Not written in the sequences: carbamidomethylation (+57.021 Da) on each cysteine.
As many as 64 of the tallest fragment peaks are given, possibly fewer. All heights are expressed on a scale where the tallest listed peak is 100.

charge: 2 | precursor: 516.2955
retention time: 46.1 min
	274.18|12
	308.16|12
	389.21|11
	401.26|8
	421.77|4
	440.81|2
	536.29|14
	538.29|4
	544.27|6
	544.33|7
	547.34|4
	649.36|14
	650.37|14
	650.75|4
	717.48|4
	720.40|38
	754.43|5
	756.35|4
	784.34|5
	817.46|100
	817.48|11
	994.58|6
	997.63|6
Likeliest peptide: TLPALFDVR
Probability correct: 99%
Next best: n/a
PTMs: none
Molecular formula: C48H78N12O13
Calculated mass: 1030.5811 Da
Share of listed intensity explained: 60%
From protein: O-antigen polymerase (CCNA_00164, A0A0H3C5B6)
Taxon: Caulobacter vibrioides
Cleavage: one end was not made by the enzyme
Order not shown by the fragments: T1-L2, D7-R9
Peak annotations:
389.21  y3+
536.29  y4+
649.36  y5+
720.40  y6+
817.46  y7+

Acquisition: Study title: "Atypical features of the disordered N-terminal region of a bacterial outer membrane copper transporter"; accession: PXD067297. The biological material was derived from Caulobacter vibrioides NA1000. Sample details: strain: NA1000; medium: PYE. enzyme=trypsin. Spectra from timsTOF Pro.